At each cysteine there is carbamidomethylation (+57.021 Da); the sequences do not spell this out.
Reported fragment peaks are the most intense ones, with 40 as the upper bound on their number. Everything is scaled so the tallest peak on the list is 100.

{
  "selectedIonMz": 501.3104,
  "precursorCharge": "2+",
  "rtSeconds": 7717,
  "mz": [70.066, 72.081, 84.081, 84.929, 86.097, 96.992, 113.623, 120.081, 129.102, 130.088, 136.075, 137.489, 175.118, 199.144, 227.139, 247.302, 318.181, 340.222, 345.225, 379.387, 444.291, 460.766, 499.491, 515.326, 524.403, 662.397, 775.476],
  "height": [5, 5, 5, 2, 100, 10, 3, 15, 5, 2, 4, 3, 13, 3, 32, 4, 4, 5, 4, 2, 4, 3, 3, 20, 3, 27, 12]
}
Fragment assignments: 175.118 (y1), 345.225 (y3), 444.291 (y4), 515.326 (y5), 662.397 (y6), 775.476 (y7), 227.139 (b2), 340.222 (b3), 199.144 (a2), 318.181 (internal FAV), 72.081 (imm(V)), 86.097 (imm(L/I)), 120.081 (imm(F))
ID: (+42.01)-AILFAVVAR
Confidence: 0.99
Elemental formula: C48H80N12O11
Calculated mass: 1000.6070 Da
Bond coverage: 6 of 8
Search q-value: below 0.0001
Precursor neutral mass: 1000.606 Da
Residues whose order the peaks leave open: A1-I2, V7-A8

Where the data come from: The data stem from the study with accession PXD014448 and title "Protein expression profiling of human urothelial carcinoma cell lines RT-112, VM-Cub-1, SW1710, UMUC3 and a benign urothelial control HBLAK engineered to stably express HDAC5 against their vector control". This one is from Homo sapiens. The sample: strain: VM-CUB-1; material: cultured cells; genotype: empty vector control; health: urothelial carcinoma; medium: DMEM GlutaMAX with 10% fetal calf serum. The proteins had been digested by trypsin. The spectra come from Q Exactive, and fragmentation was by HCD.